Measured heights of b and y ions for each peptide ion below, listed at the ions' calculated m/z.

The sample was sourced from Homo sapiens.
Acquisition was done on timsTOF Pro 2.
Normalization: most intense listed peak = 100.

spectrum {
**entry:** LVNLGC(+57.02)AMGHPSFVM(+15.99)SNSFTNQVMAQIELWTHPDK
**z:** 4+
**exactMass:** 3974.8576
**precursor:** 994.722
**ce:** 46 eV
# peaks
(327.203 100) "b(3)", (359.193 41) "y(3)", (440.287 25) "b(4)", (496.251 29) "y(4)", (497.308 31) "b(5)", (597.299 37) "y(5)", (657.339 43) "b(6)", (669.346 48) "y(11)²⁺"
(734.866 62) "y(12)²⁺", (742.363 37) "b(14)²⁺", (783.378 43) "y(6)", (784.401 41) "y(13)²⁺", (859.416 18) "b(8)", (896.462 27) "y(7)", (955.975 46) "y(16)²⁺", (1025.505 84) "y(8)"
(1029.509 37) "y(17)²⁺", (1053.497 25) "b(10)", (1130.047 51) "y(19)²⁺", (1138.589 10) "y(9)", (1150.550 28) "b(11)", (1173.563 33) "y(20)²⁺", (1205.043 34) "b(22)²⁺", (1247.080 43) "y(21)²⁺"
(1266.648 24) "y(10)", (1296.615 21) "y(22)²⁺", (1337.685 26) "y(11)", (1462.191 28) "y(25)²⁺", (1468.725 16) "y(12)"
}

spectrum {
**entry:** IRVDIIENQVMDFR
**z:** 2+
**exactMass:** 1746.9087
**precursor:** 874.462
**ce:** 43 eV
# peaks
(322.187 100) "y(2)", (437.214 44) "y(3)", (484.288 67) "b(4)", (597.372 82) "b(5)", (667.323 35) "y(5)", (710.456 71) "b(6)", (795.382 60) "y(6)", (839.499 79) "b(7)"
(953.541 59) "b(8)", (1038.467 67) "y(8)", (1081.600 44) "b(9)", (1151.551 45) "y(9)", (1180.668 79) "b(10)", (1379.662 44) "y(11)", (1426.736 46) "b(12)", (1478.731 12) "y(12)"
}

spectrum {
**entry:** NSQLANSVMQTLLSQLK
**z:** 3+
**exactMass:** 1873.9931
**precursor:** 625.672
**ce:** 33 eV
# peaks
(260.197 52) "y(2)", (330.141 85) "b(3)", (388.255 43) "y(3)", (401.755 75) "y(7)²⁺", (443.225 66) "b(4)", (475.287 30) "y(4)", (514.262 65) "b(5)", (588.372 54) "y(5)"
(628.305 25) "b(6)", (701.456 74) "y(6)", (715.337 55) "b(7)", (802.503 100) "y(7)", (814.405 33) "b(8)", (930.562 35) "y(8)", (945.446 37) "b(9)", (1061.602 29) "y(9)"
(1073.504 50) "b(10)", (1174.552 40) "b(11)"
}

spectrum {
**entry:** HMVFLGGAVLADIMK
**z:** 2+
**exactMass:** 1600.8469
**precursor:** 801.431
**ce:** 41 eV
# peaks
(269.107 76) "b(2)", (278.153 49) "y(2)", (368.175 99) "b(3)", (391.237 68) "y(3)", (506.264 35) "y(4)", (515.244 72) "b(4)", (577.301 51) "y(5)", (628.328 90) "b(5)"
(685.349 31) "b(6)", (690.385 74) "y(6)", (742.370 40) "b(7)", (789.454 26) "y(7)", (813.408 85) "b(8)", (860.491 31) "y(8)", (912.476 68) "b(9)", (917.512 58) "y(9)"
(974.534 100) "y(10)", (1025.560 40) "b(10)", (1087.618 49) "y(11)", (1096.597 34) "b(11)", (1211.624 31) "b(12)", (1234.686 29) "y(12)", (1324.708 58) "b(13)", (1333.755 38) "y(13)"
(1455.749 5) "b(14)", (1464.795 5) "y(14)"
}

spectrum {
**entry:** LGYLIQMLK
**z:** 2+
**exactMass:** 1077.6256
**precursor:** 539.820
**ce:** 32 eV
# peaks
(260.197 85) "y(2)", (334.176 97) "b(3)", (391.237 100) "y(3)", (447.260 69) "b(4)", (519.296 94) "y(4)", (632.380 75) "y(5)", (688.403 58) "b(6)", (745.464 70) "y(6)"
(819.443 19) "b(7)", (908.527 38) "y(7)", (965.549 94) "y(8)"
}

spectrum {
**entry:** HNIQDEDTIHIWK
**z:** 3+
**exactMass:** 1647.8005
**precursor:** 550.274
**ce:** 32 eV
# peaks
(252.109 59) "b(2)", (348.713 90) "y(5)²⁺", (365.193 55) "b(3)", (399.237 100) "y(6)²⁺", (446.276 52) "y(3)", (456.751 95) "y(7)²⁺", (493.252 52) "b(4)", (583.335 69) "y(4)"
(602.273 56) "b(10)²⁺", (608.279 74) "b(5)", (696.419 34) "y(5)", (699.357 5) "y(11)²⁺", (737.321 41) "b(6)", (751.855 85) "b(12)²⁺", (756.378 34) "y(12)²⁺", (797.467 30) "y(6)"
(852.348 39) "b(7)", (912.494 38) "y(7)", (953.396 72) "b(8)", (1041.536 39) "y(8)", (1066.480 35) "b(9)", (1156.563 19) "y(9)", (1203.539 23) "b(10)"
}

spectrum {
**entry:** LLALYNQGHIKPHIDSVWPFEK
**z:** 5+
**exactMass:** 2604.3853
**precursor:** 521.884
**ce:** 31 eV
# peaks
(276.155 24) "y(2)", (298.213 20) "b(3)", (423.224 20) "y(3)", (520.277 100) "y(4)", (629.317 19) "y(10)²⁺", (706.356 36) "y(5)", (798.433 30) "y(13)²⁺", (805.424 14) "y(6)"
(950.526 22) "b(17)²⁺", (1007.483 9) "y(8)", (1120.567 24) "y(9)", (1251.721 3) "b(11)"
}

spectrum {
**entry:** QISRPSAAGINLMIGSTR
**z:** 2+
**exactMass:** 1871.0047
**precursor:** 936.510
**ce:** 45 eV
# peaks
(485.283 59) "b(4)", (533.304 60) "y(5)", (664.345 88) "y(6)", (669.368 77) "b(6)", (811.442 52) "b(8)", (891.472 65) "y(8)", (981.548 64) "b(10)", (1208.675 81) "b(12)"
(1290.683 100) "y(13)", (1387.736 60) "y(14)"
}

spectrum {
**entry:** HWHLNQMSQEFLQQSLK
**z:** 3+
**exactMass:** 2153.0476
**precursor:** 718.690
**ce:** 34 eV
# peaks
(324.146 85) "b(2)", (347.229 53) "y(3)", (408.699 93) "b(6)²⁺", (432.253 100) "y(7)²⁺", (461.204 14) "b(3)", (474.219 59) "b(7)²⁺", (475.287 38) "y(4)", (560.803 59) "y(9)²⁺"
(574.288 38) "b(4)", (581.764 59) "b(9)²⁺", (603.346 40) "y(5)", (604.320 53) "y(10)²⁺", (646.285 47) "b(10)²⁺", (669.840 53) "y(11)²⁺", (688.331 29) "b(5)", (716.430 38) "y(6)"
(719.820 74) "b(11)²⁺", (776.362 54) "b(12)²⁺", (816.390 46) "b(6)", (840.391 51) "b(13)²⁺", (863.499 43) "y(7)", (904.420 54) "b(14)²⁺", (947.430 49) "b(7)", (992.541 41) "y(8)"
(1034.463 12) "b(8)", (1120.600 31) "y(9)", (1207.632 47) "y(10)", (1438.632 36) "b(11)"
}

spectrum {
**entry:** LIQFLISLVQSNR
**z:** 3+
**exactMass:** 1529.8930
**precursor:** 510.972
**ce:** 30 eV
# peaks
(302.164 44) "y(5)²⁺", (355.234 38) "b(3)", (376.194 78) "y(3)", (502.302 9) "b(4)", (504.252 100) "y(4)", (603.321 27) "y(5)", (615.386 49) "b(5)", (716.405 36) "y(6)"
(728.471 14) "b(6)", (803.437 41) "y(7)", (815.503 31) "b(7)", (916.521 13) "y(8)", (1029.605 54) "y(9)"
}

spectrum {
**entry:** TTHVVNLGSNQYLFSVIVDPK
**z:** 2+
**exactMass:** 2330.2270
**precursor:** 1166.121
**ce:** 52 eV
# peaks
(340.162 56) "b(3)", (359.193 73) "y(3)", (439.230 49) "b(4)", (458.261 94) "y(4)", (538.298 60) "b(5)", (571.345 70) "y(5)", (652.341 76) "b(6)", (670.413 100) "y(6)"
(765.425 74) "b(7)", (904.514 45) "y(8)", (1308.720 49) "y(11)", (1566.816 62) "y(14)"
}

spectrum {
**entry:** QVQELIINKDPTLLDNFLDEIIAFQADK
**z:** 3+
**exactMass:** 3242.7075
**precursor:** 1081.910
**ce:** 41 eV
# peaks
(333.177 73) "y(3)", (485.235 62) "b(4)", (711.404 68) "b(6)", (792.425 76) "y(7)", (983.512 78) "y(17)²⁺", (991.533 90) "b(17)²⁺", (1032.038 91) "y(18)²⁺", (1034.552 100) "y(9)"
(1048.075 58) "b(18)²⁺", (1105.589 54) "b(19)²⁺", (1149.579 30) "y(10)", (1210.621 71) "y(21)²⁺", (1491.795 39) "b(26)²⁺", (1508.797 16) "y(26)²⁺"
}

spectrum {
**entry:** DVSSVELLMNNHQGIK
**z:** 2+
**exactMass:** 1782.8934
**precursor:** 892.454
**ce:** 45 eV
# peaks
(215.103 14) "b(2)", (302.135 22) "b(3)", (317.218 28) "y(3)", (389.167 18) "b(4)", (445.277 21) "y(4)", (488.235 13) "b(5)", (582.336 26) "y(5)", (617.278 62) "b(6)"
(696.379 12) "y(6)", (730.362 21) "b(7)", (810.422 14) "y(7)", (843.446 28) "b(8)", (941.462 100) "y(8)", (974.486 10) "b(9)", (1054.546 21) "y(9)", (1088.529 16) "b(10)"
(1167.630 30) "y(10)", (1202.572 7) "b(11)", (1296.673 15) "y(11)", (1339.631 4) "b(12)", (1395.741 7) "y(12)", (1569.805 7) "y(14)", (1637.795 9) "b(15)"
}

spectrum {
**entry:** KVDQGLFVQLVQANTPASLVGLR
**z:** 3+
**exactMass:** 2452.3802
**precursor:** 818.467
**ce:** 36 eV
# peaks
(345.224 43) "y(3)", (444.293 32) "y(4)", (457.277 57) "y(9)²⁺", (471.256 100) "b(4)", (508.282 70) "b(9)²⁺", (549.817 44) "y(11)²⁺", (564.824 65) "b(10)²⁺", (613.846 53) "y(12)²⁺"
(614.358 83) "b(11)²⁺", (644.409 14) "y(6)", (678.388 84) "b(12)²⁺", (713.906 61) "b(13)²⁺", (770.928 61) "b(14)²⁺", (788.430 35) "b(7)", (812.499 97) "y(8)", (821.452 77) "b(15)²⁺"
(833.486 67) "y(16)²⁺", (887.499 29) "b(8)", (913.547 52) "y(9)", (1015.557 41) "b(9)", (1027.589 29) "y(10)", (1056.102 99) "y(20)²⁺", (1083.599 26) "b(21)²⁺", (1098.627 40) "y(11)"
(1113.616 44) "y(21)²⁺", (1128.641 59) "b(10)", (1163.150 42) "y(22)²⁺", (1226.685 26) "y(12)", (1227.710 37) "b(11)", (1325.754 48) "y(13)", (1355.768 45) "b(12)"
}